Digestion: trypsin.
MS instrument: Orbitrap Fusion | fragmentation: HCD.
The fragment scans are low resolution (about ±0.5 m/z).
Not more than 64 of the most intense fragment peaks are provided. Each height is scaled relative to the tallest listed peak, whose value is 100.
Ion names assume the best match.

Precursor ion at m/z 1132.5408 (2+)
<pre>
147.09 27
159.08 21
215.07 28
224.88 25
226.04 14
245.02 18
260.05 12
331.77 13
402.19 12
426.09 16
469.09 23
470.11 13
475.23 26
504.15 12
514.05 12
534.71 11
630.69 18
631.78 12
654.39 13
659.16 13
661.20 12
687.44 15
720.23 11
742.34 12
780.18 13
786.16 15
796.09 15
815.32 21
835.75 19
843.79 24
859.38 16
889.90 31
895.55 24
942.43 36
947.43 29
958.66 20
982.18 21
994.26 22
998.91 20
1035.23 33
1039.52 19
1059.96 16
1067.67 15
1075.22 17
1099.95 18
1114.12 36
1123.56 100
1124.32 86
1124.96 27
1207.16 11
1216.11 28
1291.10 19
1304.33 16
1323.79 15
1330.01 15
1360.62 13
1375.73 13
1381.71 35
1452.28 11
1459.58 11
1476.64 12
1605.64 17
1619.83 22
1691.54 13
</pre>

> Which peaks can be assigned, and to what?
147.09 = y1 +K; 260.05 = y2 +L; 475.23 = y4 +NT; 859.38 = y7 +REV; 1375.73 = y12; 1476.64 = y13 +T; 1605.64 = y14 +E; 889.90 = y16 2+ +AT; 659.16 = b6; 895.55 = b16 2+; 469.09 = b4-H2O; 942.43 = b9-H2O; 215.07 = a2; 1123.56 = precursor-H2O 2+

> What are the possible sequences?
ELEDATETAEAMNREVNTLK
Match probability: 99%

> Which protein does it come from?
Myosin-9 (myh9.S, A0A1L8GGP5), residues 1899 to 1918.